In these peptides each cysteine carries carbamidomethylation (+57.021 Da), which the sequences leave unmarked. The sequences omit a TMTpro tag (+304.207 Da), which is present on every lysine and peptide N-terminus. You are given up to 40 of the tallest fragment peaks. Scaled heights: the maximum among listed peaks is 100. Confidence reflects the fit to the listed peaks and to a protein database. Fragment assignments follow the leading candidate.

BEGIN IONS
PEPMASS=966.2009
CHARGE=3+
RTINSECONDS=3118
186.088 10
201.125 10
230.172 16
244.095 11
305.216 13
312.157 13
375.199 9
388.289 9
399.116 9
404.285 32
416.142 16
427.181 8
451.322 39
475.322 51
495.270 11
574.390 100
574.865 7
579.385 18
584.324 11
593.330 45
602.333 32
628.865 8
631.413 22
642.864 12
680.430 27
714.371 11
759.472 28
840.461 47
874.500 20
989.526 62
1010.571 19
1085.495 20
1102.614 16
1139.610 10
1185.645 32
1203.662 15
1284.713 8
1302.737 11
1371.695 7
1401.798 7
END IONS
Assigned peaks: internal-GQ (186.09); internal-TV (201.13); internal-QD (244.10); tag ion (305.22); b1 (404.29); internal-GQDD (416.14); y1 (451.32); b2 (475.32); b3 (574.39); y2 (579.39); b4 (631.41); y3 (680.43); b5 (759.47); y4 (840.46); b6 (874.50); b7 (989.53); y6 (1010.57); b8 (1102.61); y7 (1139.61); b9-18 (1185.65); b9 (1203.66); b10-18 (1284.71); b10 (1302.74); b11 (1401.80)
Candidate sequences:
#1 VAVGQDDLTVVLNEEGICTQK: 0.90
Error: +10.4 ppm | Matched intensity: 73% | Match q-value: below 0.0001 | Measured neutral mass: 2895.581 Da | Residues the ladder does not order: L12-E14, G16-I17

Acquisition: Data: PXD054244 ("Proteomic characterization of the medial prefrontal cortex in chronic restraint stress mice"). Derived from Mus musculus. The sample: material: medial prefrontal cortex. The digesting enzyme was trypsin. Tandem mass spectra were obtained on Orbitrap Fusion Lumos.